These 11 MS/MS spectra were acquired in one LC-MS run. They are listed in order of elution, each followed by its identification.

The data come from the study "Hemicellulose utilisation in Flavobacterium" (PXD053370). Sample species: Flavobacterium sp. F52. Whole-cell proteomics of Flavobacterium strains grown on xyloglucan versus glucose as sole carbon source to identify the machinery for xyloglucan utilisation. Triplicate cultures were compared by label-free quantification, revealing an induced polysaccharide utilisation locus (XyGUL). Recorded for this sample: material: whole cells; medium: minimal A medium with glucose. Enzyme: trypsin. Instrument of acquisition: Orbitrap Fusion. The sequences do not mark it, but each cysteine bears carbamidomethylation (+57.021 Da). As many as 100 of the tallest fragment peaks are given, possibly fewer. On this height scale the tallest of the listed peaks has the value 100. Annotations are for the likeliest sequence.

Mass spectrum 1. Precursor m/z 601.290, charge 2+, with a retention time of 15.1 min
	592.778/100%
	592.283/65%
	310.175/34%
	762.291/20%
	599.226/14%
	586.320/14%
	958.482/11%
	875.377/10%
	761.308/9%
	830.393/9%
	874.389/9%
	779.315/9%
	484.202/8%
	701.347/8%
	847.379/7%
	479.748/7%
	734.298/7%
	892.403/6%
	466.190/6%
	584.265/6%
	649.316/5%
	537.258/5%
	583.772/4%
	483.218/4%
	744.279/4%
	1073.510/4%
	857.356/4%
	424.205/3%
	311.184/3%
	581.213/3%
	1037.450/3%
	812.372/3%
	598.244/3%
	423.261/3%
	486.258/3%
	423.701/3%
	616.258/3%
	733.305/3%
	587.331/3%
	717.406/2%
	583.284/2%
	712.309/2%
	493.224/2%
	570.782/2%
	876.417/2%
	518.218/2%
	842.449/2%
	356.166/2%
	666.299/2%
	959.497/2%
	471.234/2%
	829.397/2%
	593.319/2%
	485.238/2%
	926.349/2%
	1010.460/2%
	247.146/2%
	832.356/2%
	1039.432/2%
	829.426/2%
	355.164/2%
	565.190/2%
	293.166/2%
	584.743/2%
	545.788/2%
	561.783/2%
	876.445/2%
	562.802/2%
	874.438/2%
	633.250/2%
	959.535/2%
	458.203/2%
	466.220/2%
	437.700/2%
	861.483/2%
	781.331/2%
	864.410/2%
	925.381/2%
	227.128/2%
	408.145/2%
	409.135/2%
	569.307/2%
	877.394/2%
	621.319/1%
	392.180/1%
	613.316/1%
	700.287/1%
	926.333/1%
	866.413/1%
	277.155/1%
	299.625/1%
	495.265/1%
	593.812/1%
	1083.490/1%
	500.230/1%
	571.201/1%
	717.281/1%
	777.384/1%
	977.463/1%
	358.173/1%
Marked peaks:
- 310.175: y2
- 423.261: y3
- 586.320: y4
- 701.347: y5
- 830.393: y6
- 958.482: y7
- 479.748: y7++
- 1073.510: y8
- 537.258: y8++
- 616.258: b5
- 779.315: b6
- 892.403: b7
- 812.372: y6-H2O
- 471.234: y7-NH3++
- 355.164: b3-NH3
- 483.218: b4-H2O
- 484.202: b4-NH3
- 598.244: b5-H2O
- 599.226: b5-NH3
- 299.625: b5-H2O++
- 761.308: b6-H2O
- 762.291: b6-NH3
- 874.389: b7-H2O
- 875.377: b7-NH3
- 437.700: b7-H2O++
- 1037.450: b8-H2O
- 864.410: a7
- 592.283: precursor-H2O++
- 592.778: precursor-NH3++
- 277.155: int(YI)
- 392.180: int(DYI)
What it could be:
1. QDKEDYIYK (confidence 99%)
Modified residues: none
Cleavages seen: 7 of 8
Neutral mass: 1200.565 Da
Residues the ladder does not order: Y8-K9

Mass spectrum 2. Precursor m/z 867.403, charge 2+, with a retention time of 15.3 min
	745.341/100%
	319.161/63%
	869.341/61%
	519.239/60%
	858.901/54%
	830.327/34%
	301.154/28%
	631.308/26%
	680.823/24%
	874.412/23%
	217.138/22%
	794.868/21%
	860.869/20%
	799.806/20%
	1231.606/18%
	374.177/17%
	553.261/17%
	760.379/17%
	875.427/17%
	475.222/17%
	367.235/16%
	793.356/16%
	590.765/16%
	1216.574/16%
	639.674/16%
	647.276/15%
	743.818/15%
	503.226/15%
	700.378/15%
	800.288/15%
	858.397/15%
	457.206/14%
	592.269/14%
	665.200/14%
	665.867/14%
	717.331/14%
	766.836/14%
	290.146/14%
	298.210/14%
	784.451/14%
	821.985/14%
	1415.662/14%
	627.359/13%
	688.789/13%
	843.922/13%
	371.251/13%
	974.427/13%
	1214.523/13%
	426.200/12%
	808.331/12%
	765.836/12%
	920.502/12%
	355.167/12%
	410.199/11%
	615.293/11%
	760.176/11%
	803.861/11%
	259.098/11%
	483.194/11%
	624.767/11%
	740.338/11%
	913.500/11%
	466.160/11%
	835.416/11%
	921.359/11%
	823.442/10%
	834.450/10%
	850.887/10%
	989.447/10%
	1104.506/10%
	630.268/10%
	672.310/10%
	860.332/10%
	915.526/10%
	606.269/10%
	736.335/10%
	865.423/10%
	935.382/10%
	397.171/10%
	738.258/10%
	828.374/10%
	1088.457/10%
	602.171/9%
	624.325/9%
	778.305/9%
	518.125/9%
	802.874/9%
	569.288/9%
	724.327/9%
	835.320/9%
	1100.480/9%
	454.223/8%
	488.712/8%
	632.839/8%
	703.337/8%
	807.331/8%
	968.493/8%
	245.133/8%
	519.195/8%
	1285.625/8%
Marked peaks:
- 319.161: y3
- 519.239: y5
- 760.379: y7
- 874.412: y8
- 989.447: y9
- 1231.606: y11
- 680.823: y12++
- 245.133: b2
- 374.177: b3
- 503.226: b4
- 631.308: b5
- 745.341: b6
- 974.427: b8
- 1415.662: b12
- 765.836: b13++
- 301.154: y3-H2O
- 630.268: y6-NH3
- 672.310: y12-NH3++
- 736.335: y13-H2O++
- 793.356: y14-NH3++
- 217.138: a2
- 475.222: a4
- 858.397: precursor-H2O++
- 858.901: precursor-NH3++
- 457.206: int(NDNL)
What it could be:
1. MLEEKNDNLQEADGK (confidence 99%)
Modified residues: none
Cleavages seen: 10 of 14
Neutral mass: 1732.791 Da
Residues the ladder does not order: M1-L2, L9-Q10, E11-A12, G14-K15

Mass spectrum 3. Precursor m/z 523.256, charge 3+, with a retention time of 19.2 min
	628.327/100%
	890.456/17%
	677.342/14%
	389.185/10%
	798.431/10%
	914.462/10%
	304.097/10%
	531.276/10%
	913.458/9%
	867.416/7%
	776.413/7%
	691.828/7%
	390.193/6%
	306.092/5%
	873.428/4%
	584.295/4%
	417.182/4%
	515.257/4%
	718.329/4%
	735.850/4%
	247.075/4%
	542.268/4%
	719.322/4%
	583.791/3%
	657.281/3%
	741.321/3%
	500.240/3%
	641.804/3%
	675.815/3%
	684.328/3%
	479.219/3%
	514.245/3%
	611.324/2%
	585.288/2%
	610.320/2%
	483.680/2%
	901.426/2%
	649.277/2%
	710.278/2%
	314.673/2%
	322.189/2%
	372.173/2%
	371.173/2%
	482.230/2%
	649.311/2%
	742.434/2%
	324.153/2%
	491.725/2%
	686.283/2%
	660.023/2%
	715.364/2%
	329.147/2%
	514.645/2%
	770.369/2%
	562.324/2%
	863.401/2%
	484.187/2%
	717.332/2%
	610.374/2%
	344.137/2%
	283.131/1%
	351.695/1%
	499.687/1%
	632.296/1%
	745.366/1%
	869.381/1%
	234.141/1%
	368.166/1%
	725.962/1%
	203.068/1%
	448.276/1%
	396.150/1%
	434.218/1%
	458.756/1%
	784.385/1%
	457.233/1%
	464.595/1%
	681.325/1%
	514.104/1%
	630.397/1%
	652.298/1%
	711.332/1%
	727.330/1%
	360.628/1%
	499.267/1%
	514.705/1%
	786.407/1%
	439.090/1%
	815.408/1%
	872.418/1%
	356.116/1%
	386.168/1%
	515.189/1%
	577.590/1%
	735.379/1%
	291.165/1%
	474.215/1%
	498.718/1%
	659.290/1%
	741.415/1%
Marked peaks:
- 657.281: y5
- 329.147: y5++
- 770.369: y6
- 867.416: y7
- 434.218: y7++
- 684.328: y12++
- 711.332: b13++
- 675.815: y12-NH3++
- 784.385: precursor++
What it could be:
1. VTADVNTPLDEEHK (confidence 90%)
Modified residues: none
Cleavages seen: 5 of 13
Neutral mass: 1566.746 Da
Residues the ladder does not order: V1-T2, A3-T7, D10-H13

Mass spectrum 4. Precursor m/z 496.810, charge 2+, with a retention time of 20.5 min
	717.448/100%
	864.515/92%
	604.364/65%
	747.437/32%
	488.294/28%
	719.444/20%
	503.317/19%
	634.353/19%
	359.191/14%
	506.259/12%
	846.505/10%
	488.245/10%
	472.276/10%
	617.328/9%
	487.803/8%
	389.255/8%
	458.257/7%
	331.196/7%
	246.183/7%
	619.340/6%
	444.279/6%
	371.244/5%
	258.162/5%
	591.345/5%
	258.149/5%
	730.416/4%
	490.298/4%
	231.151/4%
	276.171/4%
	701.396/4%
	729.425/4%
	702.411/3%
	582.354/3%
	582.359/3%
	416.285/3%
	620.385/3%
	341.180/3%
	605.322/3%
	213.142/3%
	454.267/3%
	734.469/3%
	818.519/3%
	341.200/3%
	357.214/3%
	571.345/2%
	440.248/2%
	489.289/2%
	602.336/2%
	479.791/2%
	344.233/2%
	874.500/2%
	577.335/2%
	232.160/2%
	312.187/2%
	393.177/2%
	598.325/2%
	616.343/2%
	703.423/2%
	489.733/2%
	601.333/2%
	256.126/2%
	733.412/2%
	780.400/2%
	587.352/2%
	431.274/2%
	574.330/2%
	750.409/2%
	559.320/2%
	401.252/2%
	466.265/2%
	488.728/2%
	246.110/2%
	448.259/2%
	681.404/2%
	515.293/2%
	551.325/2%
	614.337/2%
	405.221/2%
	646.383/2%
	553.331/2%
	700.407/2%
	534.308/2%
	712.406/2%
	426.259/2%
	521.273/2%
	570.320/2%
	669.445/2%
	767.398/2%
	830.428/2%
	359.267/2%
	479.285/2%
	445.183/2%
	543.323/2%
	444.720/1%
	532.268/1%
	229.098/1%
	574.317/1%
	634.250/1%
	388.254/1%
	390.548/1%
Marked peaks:
- 246.183: y2
- 359.267: y3
- 416.285: y4
- 503.317: y5
- 604.364: y6
- 717.448: y7
- 864.515: y8
- 276.171: b2
- 389.255: b3
- 490.298: b4
- 577.335: b5
- 634.353: b6
- 747.437: b7
- 846.505: b8
- 258.162: b2-H2O
- 371.244: b3-H2O
- 559.320: b5-H2O
- 616.343: b6-H2O
- 617.328: b6-NH3
- 729.425: b7-H2O
- 730.416: b7-NH3
- 719.444: a7
- 487.803: precursor-H2O++
- 488.294: precursor-NH3++
- 246.110: int(TSG)
- 357.214: int(SGIV)
- 359.191: int(ITSG)
What it could be:
1. KFITSGIVK (confidence 99%)
Modified residues: none
Cleavages seen: 8 of 8
Neutral mass: 991.605 Da
Residues the ladder does not order: none

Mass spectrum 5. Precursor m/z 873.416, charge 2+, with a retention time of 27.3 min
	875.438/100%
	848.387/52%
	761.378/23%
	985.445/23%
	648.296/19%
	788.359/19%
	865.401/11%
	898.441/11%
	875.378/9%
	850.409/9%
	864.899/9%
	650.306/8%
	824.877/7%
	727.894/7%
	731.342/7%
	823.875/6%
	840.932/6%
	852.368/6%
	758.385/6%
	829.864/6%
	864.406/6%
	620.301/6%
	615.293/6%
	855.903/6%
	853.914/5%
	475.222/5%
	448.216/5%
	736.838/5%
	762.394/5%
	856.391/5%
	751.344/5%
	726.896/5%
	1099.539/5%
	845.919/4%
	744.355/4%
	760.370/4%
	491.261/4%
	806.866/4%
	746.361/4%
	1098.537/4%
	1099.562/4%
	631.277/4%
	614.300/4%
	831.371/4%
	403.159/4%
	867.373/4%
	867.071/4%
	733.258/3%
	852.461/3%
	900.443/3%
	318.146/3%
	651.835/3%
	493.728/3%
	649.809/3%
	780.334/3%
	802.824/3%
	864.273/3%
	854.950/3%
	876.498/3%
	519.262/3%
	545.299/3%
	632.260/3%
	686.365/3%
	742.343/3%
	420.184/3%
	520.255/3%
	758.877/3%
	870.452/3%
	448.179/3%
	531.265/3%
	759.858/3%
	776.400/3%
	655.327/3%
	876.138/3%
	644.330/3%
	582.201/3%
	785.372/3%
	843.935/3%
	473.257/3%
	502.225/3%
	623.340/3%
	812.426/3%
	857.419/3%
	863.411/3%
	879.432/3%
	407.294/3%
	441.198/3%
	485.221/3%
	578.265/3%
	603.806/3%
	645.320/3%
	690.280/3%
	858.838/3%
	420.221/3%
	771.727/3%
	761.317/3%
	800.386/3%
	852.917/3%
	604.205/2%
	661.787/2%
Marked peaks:
- 475.222: y4
- 751.344: y6
- 848.387: y7
- 985.445: y8
- 1098.537: y9
- 614.300: y10++
- 649.809: y11++
- 731.342: y12++
- 788.359: y13++
- 823.875: y14++
- 448.216: b4
- 519.262: b5
- 648.296: b6
- 761.378: b7
- 898.441: b8
- 831.371: y7-NH3
- 502.225: b5-NH3
- 631.277: b6-NH3
- 744.355: b7-NH3
- 420.221: a4
- 491.261: a5
- 620.301: a6
- 864.406: precursor-H2O++
- 864.899: precursor-NH3++
- 420.184: int(ANYA)
- 865.401: precursor-NH3++ M+1
- 1099.539: y9 M+1
What it could be:
1. VANYAEIHPFENADR (confidence 99%)
Modified residues: none
Cleavages seen: 10 of 14
Neutral mass: 1744.817 Da
Residues the ladder does not order: F10-E11, N12-R15

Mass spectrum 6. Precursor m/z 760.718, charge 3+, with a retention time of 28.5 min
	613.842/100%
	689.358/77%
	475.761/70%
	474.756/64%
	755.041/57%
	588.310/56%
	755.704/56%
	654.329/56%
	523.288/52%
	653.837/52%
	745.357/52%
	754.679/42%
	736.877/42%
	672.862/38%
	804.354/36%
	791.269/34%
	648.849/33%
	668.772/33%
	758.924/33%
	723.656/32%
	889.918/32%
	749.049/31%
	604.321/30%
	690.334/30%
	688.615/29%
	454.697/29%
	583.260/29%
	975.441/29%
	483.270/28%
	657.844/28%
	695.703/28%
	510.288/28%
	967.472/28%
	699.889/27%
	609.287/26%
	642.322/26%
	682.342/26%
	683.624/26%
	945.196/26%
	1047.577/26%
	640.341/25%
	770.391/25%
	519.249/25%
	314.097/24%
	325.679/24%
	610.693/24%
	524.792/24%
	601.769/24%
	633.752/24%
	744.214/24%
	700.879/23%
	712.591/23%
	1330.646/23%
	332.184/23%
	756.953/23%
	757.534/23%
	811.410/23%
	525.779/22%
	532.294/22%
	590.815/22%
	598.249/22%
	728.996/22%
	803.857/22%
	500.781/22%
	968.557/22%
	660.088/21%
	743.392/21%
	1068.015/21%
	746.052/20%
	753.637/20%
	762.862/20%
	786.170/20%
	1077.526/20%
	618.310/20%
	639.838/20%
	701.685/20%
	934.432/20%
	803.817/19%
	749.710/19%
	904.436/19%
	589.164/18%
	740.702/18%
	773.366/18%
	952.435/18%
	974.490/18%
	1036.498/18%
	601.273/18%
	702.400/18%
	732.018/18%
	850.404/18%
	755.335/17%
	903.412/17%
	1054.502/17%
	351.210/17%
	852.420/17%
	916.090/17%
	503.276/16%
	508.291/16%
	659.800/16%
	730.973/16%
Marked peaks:
- 503.276: y4
- 618.310: y5
- 974.490: y9
- 474.756: b9++
- 1047.577: b10
- 588.310: b11++
- 653.837: b12++
- 689.358: b13++
- 601.273: y5-NH3
- 755.041: precursor-NH3+++
What it could be:
1. GRLHANEGIVQMAGVEDNLEK (confidence 90%)
Modified residues: none
Cleavages seen: 7 of 20
Neutral mass: 2279.132 Da
Residues the ladder does not order: G1-I9, G14-E16, N18-K21
Probable co-eluting peptide: KLHEQNVTLYSTGGTEDFIK, 3+, precursor 760.72. Ions: b4 508.291, y9 967.472, y10 1054.502, y12 1330.646

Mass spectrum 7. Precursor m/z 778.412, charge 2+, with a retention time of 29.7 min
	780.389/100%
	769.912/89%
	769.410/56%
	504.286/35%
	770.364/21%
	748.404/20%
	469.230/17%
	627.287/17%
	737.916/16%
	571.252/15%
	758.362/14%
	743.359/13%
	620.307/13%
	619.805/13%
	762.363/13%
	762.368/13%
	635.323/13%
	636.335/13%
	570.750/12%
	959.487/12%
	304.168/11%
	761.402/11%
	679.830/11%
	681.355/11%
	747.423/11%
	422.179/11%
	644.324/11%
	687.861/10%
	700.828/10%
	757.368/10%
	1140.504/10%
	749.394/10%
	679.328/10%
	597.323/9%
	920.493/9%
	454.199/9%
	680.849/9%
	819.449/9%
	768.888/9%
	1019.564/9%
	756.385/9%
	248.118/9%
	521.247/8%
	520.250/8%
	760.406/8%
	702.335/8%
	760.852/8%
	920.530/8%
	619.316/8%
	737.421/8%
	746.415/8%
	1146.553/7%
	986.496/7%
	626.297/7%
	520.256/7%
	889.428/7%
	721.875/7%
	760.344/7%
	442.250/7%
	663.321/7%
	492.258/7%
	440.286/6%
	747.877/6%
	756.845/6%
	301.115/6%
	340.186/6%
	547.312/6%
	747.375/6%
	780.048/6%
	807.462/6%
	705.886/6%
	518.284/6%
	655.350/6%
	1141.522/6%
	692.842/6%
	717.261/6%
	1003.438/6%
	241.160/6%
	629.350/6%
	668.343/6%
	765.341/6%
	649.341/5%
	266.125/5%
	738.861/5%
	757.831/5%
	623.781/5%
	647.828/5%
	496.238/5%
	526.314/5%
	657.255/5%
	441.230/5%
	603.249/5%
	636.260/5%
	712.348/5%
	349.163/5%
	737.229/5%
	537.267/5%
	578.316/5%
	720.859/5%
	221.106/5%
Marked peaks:
- 504.286: y4
- 635.323: y5
- 748.404: y6
- 819.449: y7
- 920.493: y8
- 1019.564: y9
- 266.125: b2
- 636.335: b6
- 440.286: y4-CH4SO
- 705.886: y13-NH3++
- 248.118: b2-H2O
- 349.163: b3-H2O
- 520.250: b5-NH3
- 619.316: b6-NH3
- 769.410: precursor-H2O++
- 769.912: precursor-NH3++
What it could be:
1. QHTAVVTAIMPLM[Oxidation]K (confidence 85%)
Modified residues: oxidation on M13
Cleavages seen: 7 of 13
Neutral mass: 1554.809 Da
Residues the ladder does not order: Q1-H2, T3-V5, P11-K14

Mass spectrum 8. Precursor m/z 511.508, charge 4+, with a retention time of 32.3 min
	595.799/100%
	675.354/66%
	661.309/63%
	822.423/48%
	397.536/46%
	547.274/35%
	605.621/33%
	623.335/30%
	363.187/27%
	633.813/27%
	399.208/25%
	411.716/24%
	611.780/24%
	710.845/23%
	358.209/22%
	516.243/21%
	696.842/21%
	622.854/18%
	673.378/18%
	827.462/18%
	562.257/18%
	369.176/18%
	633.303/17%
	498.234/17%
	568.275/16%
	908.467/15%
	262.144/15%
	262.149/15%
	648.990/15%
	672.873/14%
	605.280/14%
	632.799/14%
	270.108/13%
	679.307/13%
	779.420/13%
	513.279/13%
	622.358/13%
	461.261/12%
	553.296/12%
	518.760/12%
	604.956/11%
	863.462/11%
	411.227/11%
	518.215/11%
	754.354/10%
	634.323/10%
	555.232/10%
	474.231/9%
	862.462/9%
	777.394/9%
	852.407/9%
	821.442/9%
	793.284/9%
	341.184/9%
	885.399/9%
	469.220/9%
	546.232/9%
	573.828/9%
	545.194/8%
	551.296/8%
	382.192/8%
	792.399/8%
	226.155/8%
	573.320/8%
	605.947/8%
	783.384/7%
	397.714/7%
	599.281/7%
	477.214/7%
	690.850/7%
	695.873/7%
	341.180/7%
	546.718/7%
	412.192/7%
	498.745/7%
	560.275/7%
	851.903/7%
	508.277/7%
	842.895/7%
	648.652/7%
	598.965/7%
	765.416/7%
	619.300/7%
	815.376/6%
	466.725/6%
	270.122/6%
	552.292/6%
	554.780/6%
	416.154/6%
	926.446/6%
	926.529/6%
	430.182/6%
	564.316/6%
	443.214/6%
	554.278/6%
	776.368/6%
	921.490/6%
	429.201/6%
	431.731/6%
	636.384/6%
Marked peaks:
- 363.187: y3
- 623.335: y5
- 779.420: y7
- 908.467: y8
- 783.384: y13++
- 851.903: y14++
- 648.652: y16+++
- 885.399: b7
- 443.214: b7++
- 568.275: b9++
- 632.799: b10++
- 661.309: b11++
- 710.845: b12++
- 474.231: b12+++
- 842.895: y14-H2O++
- 633.303: b10++ M+1
- 648.990: y16+++ M+1
- 852.407: y14++ M+1
What it could be:
1. VIQHEYDHIEGVLFTDK (confidence 99%)
Modified residues: none
Cleavages seen: 9 of 16
Neutral mass: 2042.003 Da
Residues the ladder does not order: I2-Q3, E5-D7, H8-I9, L13-F14, T15-K17

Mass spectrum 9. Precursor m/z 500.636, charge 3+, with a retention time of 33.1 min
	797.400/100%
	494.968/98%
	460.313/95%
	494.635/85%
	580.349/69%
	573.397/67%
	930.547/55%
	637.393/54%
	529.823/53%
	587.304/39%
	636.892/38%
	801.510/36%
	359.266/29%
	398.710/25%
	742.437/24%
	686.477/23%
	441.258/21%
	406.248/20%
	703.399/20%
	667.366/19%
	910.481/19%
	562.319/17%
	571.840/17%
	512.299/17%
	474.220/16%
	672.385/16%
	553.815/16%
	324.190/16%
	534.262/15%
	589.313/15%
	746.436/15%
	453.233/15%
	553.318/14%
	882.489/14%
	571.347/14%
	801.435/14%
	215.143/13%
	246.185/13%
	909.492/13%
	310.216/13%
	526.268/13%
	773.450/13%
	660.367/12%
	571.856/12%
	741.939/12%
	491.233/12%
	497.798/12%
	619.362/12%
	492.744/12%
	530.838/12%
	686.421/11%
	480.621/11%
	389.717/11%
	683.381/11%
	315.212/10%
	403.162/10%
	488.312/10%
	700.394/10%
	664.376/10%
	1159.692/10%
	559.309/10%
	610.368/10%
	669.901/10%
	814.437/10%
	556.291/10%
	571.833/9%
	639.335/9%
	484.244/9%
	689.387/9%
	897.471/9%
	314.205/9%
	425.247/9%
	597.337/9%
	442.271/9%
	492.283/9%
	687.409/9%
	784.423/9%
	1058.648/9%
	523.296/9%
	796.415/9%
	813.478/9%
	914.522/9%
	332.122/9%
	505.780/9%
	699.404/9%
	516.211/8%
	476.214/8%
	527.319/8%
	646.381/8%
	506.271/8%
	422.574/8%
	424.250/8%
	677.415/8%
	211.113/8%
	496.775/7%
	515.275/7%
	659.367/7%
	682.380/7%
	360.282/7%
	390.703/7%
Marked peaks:
- 246.185: y2
- 359.266: y3
- 460.313: y4
- 573.397: y5
- 686.477: y6
- 801.510: y7
- 930.547: y8
- 1058.648: y9
- 529.823: y9++
- 1159.692: y10
- 580.349: y10++
- 636.892: y11++
- 686.421: y12++
- 442.271: b4
- 699.404: b6
- 814.437: b7
- 571.347: y10-H2O++
- 571.840: y10-NH3++
- 324.190: b3-NH3
- 424.250: b4-H2O
- 425.247: b4-NH3
- 682.380: b6-NH3
- 796.415: b7-H2O
- 797.400: b7-NH3
- 398.710: b7-H2O++
- 909.492: b8-H2O
- 910.481: b8-NH3
- 562.319: b10-H2O++
- 619.362: b11-NH3++
- 494.635: precursor-H2O+++
- 494.968: precursor-NH3+++
- 314.205: int(VLT)
- 474.220: int(TKED)
- 637.393: y11++ M+1
What it could be:
1. QVLTKEDIITIVK (confidence 99%)
Modified residues: none
Cleavages seen: 11 of 12
Neutral mass: 1498.886 Da
Residues the ladder does not order: V12-K13

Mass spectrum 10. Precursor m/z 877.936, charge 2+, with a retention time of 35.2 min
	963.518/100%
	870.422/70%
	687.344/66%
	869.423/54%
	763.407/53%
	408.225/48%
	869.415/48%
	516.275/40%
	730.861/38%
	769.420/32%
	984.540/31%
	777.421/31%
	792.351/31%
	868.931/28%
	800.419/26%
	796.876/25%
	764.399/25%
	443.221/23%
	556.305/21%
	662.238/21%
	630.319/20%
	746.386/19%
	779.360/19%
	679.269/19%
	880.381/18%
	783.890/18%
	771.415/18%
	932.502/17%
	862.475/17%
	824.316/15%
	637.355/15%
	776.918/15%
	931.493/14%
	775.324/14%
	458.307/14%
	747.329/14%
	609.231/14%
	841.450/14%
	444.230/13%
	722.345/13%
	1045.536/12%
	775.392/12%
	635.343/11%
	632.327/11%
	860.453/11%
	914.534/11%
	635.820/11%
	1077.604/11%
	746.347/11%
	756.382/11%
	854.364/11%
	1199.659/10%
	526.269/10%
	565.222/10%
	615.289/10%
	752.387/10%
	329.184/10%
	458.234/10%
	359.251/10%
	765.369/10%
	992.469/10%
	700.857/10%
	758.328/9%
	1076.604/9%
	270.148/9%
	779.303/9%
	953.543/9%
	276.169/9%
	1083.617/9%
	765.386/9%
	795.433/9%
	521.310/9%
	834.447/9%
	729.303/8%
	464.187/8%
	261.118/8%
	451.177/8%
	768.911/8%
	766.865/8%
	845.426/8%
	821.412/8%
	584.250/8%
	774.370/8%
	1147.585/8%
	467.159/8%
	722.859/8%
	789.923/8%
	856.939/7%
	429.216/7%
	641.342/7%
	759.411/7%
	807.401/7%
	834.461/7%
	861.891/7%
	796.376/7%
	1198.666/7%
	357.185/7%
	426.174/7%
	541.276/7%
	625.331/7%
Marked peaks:
- 408.225: y3
- 521.310: y4
- 635.343: y5
- 763.407: y6
- 862.475: y7
- 992.469: b9
- 276.169: y2-H2O
- 746.386: y6-NH3
- 931.493: y8-H2O
- 868.931: precursor-H2O++
- 869.423: precursor-NH3++
What it could be:
1. TTFDNNISVQNINFK (confidence 90%)
Modified residues: none
Cleavages seen: 5 of 14
Neutral mass: 1753.857 Da
Residues the ladder does not order: T1-S8, N13-K15

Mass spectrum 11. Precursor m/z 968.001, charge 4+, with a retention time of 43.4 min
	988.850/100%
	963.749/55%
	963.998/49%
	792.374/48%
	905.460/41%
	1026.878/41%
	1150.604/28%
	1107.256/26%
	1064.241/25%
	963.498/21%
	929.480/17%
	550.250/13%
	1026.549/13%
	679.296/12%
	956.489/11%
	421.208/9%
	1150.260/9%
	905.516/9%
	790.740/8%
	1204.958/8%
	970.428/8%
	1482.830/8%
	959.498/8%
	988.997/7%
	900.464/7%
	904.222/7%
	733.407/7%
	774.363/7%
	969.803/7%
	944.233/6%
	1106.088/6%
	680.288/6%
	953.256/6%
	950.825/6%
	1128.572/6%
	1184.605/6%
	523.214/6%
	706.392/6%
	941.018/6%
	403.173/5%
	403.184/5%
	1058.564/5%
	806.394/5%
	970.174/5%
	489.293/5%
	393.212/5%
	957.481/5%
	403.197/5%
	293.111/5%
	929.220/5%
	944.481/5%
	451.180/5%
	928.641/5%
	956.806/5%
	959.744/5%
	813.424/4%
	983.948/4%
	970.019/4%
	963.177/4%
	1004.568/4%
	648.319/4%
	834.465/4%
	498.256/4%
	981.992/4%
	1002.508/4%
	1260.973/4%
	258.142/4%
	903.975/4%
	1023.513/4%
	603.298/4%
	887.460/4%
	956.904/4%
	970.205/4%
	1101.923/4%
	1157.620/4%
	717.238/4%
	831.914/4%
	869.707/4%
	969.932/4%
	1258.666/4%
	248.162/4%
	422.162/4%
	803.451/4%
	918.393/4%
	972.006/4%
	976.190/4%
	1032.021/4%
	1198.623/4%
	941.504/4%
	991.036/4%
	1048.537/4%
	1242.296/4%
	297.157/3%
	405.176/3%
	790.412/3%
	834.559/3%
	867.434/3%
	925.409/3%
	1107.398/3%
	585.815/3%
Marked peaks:
- 803.451: y7
- 706.392: y13++
- 834.465: y15++
- 991.036: y18++
- 1184.605: y21++
- 956.489: y26+++
- 988.850: y27+++
- 1026.549: y28+++
- 1064.241: y29+++
- 1107.256: y30+++
- 1150.260: y31+++
- 258.142: b3
- 421.208: b4
- 550.250: b5
- 679.296: b6
- 792.374: b7
- 905.460: b8
- 1002.508: b9
- 403.197: b4-H2O
- 774.363: b7-H2O
- 887.460: b8-H2O
- 393.212: a4
- 963.498: precursor-H2O++++
- 963.749: precursor-NH3++++
- 293.111: int(YE)
- 451.180: int(GTYE)
- 498.256: int(PTADL)
- 963.998: precursor-NH3++++ M+1
- 1026.878: y28+++ M+1
- 1150.604: y31+++ M+1
What it could be:
1. VGTYEELIPTADLVCNLTPDKQHTAVVTAIMPLMK (confidence 90%)
Modified residues: only the fixed ones
Cleavages seen: 12 of 34
Neutral mass: 3867.975 Da
Residues the ladder does not order: V1-T3, T10-V14, C15-L17, T18-D20, K21-Q22, H23-T28, A29-K35